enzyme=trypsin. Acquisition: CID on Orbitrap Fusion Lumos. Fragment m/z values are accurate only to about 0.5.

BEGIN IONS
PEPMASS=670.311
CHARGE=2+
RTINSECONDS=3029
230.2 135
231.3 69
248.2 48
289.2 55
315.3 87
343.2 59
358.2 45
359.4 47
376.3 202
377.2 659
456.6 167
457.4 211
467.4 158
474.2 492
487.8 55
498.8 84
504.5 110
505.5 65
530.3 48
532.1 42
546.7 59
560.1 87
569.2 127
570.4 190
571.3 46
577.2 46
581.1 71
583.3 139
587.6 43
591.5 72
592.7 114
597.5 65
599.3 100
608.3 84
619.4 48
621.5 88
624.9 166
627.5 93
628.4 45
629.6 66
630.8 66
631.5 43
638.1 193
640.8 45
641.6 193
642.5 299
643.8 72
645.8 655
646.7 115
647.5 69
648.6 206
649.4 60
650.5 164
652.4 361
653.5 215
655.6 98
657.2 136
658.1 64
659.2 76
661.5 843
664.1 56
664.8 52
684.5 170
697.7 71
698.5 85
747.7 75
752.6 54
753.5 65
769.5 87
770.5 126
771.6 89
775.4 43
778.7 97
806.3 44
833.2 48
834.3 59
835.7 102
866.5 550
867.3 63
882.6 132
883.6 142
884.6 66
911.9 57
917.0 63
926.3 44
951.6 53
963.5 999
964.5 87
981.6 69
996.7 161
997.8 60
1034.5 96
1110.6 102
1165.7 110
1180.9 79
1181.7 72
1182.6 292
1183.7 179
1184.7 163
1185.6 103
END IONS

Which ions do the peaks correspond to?
289.2: y2-NH3+, 377.2: y3+, 474.2: b2+, 569.2: b3-H2O+, 661.5: p-H2O++, 866.5: y7+, 867.3: y7+ isotope, 963.5: b6+, 964.5: b6+ isotope, 981.6: y8+, 1034.5: b7+, 1165.7: b8+

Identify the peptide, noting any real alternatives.
[TMT6plex]-EDIC[Carbamidomethyl]TDAMR (very high)

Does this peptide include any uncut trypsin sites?
No, none.